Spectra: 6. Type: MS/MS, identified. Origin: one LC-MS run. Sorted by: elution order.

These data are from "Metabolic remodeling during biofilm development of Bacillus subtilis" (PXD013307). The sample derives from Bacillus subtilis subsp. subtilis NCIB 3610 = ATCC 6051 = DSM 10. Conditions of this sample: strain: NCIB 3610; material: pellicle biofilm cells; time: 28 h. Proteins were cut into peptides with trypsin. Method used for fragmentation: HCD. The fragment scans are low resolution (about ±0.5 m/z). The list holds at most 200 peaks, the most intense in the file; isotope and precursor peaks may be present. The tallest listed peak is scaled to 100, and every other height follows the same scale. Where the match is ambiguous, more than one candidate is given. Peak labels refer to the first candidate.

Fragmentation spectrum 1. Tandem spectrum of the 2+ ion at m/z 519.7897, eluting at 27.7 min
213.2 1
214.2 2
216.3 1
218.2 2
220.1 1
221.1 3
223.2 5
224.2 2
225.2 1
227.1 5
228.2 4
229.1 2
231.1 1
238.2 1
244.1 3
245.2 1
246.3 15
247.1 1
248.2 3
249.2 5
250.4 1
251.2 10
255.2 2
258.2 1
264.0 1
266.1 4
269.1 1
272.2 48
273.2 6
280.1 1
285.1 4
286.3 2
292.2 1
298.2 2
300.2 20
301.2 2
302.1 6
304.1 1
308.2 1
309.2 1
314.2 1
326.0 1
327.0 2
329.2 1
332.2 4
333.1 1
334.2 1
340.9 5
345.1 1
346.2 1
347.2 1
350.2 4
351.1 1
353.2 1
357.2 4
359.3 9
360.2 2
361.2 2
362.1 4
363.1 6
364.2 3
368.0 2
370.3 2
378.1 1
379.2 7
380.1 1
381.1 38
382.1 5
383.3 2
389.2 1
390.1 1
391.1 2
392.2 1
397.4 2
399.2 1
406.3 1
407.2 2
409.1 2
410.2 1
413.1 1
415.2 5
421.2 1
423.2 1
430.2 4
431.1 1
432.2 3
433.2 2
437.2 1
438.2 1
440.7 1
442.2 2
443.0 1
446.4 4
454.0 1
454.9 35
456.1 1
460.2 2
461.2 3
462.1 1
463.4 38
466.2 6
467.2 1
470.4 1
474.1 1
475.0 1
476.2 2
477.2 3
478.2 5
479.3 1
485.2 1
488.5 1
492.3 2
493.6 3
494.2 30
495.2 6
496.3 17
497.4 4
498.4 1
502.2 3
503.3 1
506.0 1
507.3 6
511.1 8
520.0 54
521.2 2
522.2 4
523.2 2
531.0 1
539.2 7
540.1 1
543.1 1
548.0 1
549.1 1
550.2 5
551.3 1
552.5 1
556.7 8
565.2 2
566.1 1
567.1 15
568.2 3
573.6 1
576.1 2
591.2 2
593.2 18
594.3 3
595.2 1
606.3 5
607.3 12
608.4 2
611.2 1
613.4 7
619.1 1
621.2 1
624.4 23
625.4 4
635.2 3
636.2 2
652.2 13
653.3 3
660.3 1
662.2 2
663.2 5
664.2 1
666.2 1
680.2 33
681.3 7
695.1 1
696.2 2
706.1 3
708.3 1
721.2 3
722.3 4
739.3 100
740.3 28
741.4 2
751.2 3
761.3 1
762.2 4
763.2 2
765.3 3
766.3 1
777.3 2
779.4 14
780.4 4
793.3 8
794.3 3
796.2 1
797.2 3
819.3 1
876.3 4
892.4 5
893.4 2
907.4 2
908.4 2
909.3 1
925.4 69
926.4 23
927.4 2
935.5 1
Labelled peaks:
246.3,y2
272.2,a2
300.2,b2
359.3,y3
360.2,y3 13C
415.2,b3
463.4,y7++
496.3,y4
497.4,y4 13C
607.3,y5-NH3
608.4,y5-NH3 13C
624.4,y5
625.4,y5 13C
680.2,b5
681.3,b5 13C
722.3,y6-NH3
739.3,y6
740.3,y6 13C
793.3,b6
794.3,b6 13C
892.4,b7
893.4,b7 13C
907.4,y7-H2O
925.4,y7
926.4,y7 13C
Candidate: IWDQHIVK [0.99]
Mods: none
Calculated mass: 1037.5658 Da
Share of listed intensity explained: 44%
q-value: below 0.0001
Source protein: 3-isopropylmalate dehydratase large subunit (leuC, P80858)
Position in protein: 10-17
Neutral mass: 1037.565 Da
Order not shown by the fragments: none

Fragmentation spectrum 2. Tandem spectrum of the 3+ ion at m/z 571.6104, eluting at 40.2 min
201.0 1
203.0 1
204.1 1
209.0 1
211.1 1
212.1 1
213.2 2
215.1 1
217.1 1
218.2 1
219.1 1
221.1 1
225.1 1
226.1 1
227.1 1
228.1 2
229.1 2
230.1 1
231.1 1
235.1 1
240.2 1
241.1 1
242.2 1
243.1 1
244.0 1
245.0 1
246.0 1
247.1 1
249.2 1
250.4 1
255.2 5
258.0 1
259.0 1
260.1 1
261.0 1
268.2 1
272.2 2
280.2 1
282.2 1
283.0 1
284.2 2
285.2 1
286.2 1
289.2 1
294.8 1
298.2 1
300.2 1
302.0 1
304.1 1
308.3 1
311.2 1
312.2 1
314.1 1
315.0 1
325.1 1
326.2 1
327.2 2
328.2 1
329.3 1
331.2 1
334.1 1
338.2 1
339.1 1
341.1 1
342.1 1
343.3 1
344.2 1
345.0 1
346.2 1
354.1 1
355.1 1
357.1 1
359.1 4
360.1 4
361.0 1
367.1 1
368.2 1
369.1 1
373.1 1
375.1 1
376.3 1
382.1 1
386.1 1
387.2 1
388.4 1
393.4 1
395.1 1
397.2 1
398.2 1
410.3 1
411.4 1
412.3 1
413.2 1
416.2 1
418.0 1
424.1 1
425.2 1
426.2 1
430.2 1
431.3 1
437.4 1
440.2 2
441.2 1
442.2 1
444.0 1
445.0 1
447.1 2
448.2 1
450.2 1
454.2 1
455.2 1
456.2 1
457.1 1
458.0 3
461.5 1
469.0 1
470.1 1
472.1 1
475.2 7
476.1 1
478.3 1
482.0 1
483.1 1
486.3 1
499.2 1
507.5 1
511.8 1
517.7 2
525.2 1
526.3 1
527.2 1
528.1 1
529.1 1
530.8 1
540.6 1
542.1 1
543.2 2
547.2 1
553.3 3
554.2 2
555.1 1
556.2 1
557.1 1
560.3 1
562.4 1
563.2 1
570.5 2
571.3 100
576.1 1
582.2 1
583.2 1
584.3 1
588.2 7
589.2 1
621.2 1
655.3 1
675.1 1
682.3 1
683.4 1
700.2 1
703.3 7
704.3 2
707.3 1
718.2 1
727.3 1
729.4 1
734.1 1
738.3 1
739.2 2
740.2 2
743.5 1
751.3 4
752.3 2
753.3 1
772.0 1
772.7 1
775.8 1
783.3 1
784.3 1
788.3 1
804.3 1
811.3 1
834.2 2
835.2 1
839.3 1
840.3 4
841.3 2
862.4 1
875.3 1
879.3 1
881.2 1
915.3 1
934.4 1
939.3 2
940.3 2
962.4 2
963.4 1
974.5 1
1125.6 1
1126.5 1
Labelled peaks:
360.1,y3
361.0,y3 13C
440.2,y7++
703.3,b6
704.3,b6 13C
751.3,y6
752.3,y6 13C
879.3,y7
962.4,b8
963.4,b8 13C
Candidate: RGNFIDMQYLDANR [0.99]
Mods: none
Calculated mass: 1711.8100 Da
Share of listed intensity explained: 8%
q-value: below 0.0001
Source protein: Elongation factor 4 (lepA, P37949)
Position in protein: 436-449
Neutral mass: 1711.809 Da
Order not shown by the fragments: R1-D6, Y9-D11, A12-R14

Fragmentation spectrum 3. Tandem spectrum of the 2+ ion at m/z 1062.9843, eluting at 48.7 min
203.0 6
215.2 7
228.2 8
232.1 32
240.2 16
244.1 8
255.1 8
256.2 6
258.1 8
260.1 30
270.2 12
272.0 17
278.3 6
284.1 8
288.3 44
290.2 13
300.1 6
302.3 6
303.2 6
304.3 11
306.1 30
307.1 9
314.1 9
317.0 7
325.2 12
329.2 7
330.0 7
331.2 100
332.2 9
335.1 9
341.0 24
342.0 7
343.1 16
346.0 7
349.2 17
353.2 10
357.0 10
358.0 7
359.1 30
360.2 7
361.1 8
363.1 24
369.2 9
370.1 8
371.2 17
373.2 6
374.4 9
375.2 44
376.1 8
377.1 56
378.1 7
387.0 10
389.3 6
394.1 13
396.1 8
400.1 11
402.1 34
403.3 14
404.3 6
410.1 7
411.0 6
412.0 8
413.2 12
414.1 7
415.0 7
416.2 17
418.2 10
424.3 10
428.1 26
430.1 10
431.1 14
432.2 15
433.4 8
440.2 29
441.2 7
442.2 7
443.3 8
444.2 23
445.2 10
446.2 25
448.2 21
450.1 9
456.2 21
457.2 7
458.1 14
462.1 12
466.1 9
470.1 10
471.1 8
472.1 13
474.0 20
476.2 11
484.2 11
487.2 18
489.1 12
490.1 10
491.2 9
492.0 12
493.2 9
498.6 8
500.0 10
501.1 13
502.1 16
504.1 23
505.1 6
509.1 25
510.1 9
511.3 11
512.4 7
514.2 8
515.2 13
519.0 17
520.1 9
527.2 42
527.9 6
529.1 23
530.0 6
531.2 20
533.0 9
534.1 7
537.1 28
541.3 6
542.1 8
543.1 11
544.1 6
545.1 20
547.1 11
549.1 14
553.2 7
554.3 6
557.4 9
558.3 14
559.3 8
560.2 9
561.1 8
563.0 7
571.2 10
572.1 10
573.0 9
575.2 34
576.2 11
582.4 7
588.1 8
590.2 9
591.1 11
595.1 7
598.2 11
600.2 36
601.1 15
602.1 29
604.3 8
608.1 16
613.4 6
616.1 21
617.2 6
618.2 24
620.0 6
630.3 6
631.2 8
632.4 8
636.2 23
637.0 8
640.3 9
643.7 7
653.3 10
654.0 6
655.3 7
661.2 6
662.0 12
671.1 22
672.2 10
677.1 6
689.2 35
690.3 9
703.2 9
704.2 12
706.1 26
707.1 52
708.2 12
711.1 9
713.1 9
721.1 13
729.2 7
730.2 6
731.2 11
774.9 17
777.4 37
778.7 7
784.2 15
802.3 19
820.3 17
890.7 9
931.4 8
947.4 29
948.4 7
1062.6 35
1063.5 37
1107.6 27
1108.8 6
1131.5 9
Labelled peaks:
304.3,y2
306.1,b3
359.1,b4-H2O
360.2,b4-H2O 13C
375.2,y3
376.1,y3 13C
377.1,b4
378.1,b4 13C
504.1,y4
505.1,y4 13C
509.1,a5
537.1,b5
575.2,y5
576.2,y5 13C
618.2,b6-H2O
636.2,b6
706.1,y6
707.1,b7
708.2,b7 13C
777.4,y7
802.3,b8-H2O
820.3,b8
947.4,y9
948.4,y9 13C
Candidate: SSMAC(cam)VALPTC(cam)GLAMAEAER [0.99]
Mods: carbamidomethylation on C5 and carbamidomethylation on C11
Calculated mass: 2123.9472 Da
Share of listed intensity explained: 20%
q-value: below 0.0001
Source protein: Sulfite reductase [NADPH] hemoprotein beta-component (cysI, O32213)
Position in protein: 432-451
Neutral mass: 2123.954 Da
Order not shown by the fragments: S1-M3, P9-C11, G12-L13, E19-R20

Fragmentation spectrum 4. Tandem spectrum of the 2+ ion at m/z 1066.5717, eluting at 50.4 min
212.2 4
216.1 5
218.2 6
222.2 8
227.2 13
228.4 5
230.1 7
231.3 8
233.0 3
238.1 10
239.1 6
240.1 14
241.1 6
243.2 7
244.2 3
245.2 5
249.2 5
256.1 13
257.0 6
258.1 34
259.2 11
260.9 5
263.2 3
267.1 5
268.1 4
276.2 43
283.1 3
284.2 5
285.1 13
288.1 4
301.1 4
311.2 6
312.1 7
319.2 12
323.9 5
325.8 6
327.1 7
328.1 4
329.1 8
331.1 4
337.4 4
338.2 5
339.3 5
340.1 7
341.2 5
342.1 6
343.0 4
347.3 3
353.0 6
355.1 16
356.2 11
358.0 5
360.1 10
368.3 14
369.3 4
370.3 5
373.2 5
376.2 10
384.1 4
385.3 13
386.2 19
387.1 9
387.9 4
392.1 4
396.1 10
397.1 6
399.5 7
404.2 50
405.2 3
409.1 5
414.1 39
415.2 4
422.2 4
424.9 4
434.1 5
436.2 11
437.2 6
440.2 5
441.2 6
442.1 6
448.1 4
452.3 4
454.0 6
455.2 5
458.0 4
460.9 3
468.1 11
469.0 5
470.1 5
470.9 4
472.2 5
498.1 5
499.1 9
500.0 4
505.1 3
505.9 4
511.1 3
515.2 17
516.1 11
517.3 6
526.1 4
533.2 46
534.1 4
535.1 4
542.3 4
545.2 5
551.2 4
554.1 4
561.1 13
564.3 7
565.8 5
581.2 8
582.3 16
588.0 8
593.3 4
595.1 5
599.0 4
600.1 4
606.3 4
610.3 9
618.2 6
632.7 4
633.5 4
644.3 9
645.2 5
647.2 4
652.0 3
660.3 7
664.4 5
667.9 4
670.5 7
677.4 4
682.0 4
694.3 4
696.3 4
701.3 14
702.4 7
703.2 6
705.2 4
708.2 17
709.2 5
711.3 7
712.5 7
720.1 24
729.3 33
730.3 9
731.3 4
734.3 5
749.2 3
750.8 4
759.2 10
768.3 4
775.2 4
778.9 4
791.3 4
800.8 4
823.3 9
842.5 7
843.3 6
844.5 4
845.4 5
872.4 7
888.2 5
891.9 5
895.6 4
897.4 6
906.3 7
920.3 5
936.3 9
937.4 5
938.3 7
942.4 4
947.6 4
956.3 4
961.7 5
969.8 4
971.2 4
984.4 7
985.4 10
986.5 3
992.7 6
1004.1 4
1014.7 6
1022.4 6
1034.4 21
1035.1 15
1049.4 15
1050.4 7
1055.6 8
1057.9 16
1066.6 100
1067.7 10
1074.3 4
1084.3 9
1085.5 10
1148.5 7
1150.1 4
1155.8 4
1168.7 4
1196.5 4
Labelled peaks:
218.2,y2
258.1,b2-H2O
276.2,b2
319.2,y3
376.2,a3
386.2,b3-H2O
404.2,b3
405.2,b3 13C
448.1,y4
505.1,a4
515.2,b4-H2O
533.2,b4
534.1,b4 13C
701.3,a6
708.2,y6
709.2,y6 13C
711.3,b6-H2O
729.3,b6
730.3,b6 13C
823.3,y7
936.3,y8
937.4,y8 13C
984.4,b9
1049.4,y9
1050.4,y9 13C
1057.9,precursor-H2O++
1148.5,y10
1196.5,b11
Candidate: FKQEPVPSAVILDM(ox)LETAK [0.99]
Mods: oxidation on M14
Calculated mass: 2131.1235 Da
Share of listed intensity explained: 26%
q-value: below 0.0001
Source protein: Putative NAD(P)H nitroreductase YfhC (yfhC, O31571)
Position in protein: 26-44
Neutral mass: 2131.129 Da
Order not shown by the fragments: F1-K2, P5-V6, P7-A9, M14-L15, A18-K19

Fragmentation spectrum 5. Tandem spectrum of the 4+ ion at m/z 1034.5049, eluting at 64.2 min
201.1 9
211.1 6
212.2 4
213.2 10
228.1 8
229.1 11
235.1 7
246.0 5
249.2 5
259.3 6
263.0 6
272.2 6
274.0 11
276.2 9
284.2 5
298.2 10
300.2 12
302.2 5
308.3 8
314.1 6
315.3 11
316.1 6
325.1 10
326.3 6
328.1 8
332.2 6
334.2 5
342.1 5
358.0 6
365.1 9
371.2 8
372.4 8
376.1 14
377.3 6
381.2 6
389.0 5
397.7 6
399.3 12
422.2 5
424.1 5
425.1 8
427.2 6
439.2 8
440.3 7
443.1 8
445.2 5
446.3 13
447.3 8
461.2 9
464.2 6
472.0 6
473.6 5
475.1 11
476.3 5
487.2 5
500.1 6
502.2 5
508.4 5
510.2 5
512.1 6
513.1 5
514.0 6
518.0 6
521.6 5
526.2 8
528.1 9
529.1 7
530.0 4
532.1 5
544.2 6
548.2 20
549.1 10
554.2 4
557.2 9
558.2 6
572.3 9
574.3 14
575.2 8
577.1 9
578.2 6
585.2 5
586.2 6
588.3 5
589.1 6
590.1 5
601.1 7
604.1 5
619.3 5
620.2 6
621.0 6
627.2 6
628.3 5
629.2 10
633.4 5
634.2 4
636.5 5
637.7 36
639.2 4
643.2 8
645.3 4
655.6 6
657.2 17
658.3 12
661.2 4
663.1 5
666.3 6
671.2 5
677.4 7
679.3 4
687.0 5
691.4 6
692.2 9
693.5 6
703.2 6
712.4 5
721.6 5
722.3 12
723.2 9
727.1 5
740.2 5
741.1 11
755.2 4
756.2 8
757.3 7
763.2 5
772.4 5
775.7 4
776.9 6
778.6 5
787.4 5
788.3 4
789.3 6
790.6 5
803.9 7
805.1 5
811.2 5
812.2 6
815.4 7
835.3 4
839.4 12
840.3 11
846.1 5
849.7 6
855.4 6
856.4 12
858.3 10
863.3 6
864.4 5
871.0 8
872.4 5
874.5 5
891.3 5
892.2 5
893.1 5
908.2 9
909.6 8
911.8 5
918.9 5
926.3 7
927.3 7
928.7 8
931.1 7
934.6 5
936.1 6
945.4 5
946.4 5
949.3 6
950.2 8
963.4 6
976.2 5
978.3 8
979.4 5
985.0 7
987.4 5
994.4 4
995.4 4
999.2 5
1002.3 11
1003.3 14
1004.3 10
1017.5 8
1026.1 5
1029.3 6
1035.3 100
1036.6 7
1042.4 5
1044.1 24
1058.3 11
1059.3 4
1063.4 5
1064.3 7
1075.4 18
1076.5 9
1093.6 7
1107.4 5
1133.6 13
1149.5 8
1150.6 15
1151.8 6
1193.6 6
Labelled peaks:
376.1,b3
389.0,y3
446.3,y4
475.1,b4
637.7,y11++ or b11++
703.2,b6
722.3,y6
835.3,y7
946.4,b8
949.3,y8
1058.3,b9-NH3 or b19-H2O++
1063.4,y9
1075.4,b9 or y18++
Candidate: VLYVNNENEPTSFDPPIGFNNVSWQPLNNIM(ox)EGLTR [0.90]
Mods: oxidation on M31
Calculated mass: 4133.9793 Da
Share of listed intensity explained: 10%
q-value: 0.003
Source protein: Dipeptide-binding protein DppE (dppE, P26906)
Position in protein: 45-80
Neutral mass: 4133.990 Da
Order not shown by the fragments: V1-Y3, E7-N8, E9-L27, M31-E32, L34-R36

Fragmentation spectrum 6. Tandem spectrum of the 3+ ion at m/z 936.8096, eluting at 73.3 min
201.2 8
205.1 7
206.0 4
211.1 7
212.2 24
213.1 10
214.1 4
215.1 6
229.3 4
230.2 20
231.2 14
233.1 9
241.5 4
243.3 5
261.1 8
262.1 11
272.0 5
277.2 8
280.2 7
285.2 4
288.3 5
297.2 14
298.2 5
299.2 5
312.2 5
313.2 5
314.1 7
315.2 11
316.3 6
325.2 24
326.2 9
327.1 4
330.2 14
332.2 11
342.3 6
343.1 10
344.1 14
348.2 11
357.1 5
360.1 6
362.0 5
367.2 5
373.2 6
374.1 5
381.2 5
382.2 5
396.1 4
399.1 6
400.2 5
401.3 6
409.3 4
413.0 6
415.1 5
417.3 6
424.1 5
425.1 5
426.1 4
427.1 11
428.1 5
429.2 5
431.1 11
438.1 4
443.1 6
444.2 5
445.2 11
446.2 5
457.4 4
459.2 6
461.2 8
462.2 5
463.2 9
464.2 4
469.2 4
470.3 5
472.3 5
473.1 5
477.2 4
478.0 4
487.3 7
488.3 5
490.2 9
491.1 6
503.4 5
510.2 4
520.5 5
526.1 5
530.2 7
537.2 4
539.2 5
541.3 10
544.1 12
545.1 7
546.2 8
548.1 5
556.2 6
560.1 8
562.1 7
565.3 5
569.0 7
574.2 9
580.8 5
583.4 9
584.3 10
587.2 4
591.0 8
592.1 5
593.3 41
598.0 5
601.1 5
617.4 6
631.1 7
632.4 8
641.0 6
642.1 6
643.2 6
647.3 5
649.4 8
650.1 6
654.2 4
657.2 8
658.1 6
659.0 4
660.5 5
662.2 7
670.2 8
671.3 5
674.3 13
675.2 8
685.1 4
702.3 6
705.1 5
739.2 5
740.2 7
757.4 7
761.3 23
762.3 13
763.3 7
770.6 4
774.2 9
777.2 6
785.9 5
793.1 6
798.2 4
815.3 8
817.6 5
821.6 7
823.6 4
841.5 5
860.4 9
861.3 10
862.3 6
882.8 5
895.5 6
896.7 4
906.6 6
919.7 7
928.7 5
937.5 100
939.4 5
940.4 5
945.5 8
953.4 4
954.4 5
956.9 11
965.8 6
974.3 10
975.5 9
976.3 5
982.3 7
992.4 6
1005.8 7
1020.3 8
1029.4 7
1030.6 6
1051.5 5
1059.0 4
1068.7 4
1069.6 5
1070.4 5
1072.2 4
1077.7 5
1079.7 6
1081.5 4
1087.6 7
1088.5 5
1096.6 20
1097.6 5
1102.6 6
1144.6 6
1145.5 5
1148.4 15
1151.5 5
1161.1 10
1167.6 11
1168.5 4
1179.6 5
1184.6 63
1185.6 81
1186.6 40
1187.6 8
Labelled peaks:
262.1,y2
315.2,a4
343.1,b4
399.1,y3
490.2,b5
546.2,y4
593.3,y11++
649.4,y12++
674.3,y6
761.3,y7
762.3,y7 13C
815.3,y15++
860.4,y8
1081.5,b10
1096.6,b21++
1184.6,y11
Candidate: AASLFETMTEVTMVLPLNVSGAFHSR [0.99]
Mods: none
Calculated mass: 2807.3986 Da
Share of listed intensity explained: 15%
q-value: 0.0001
Source protein: Polyketide biosynthesis malonyl CoA-acyl carrier protein transacylase PksC (pksC, O34825)
Position in protein: 170-195
Neutral mass: 2807.407 Da
Order not shown by the fragments: A1-L4, E6-E10, T12-V14, P16-N18, S25-R26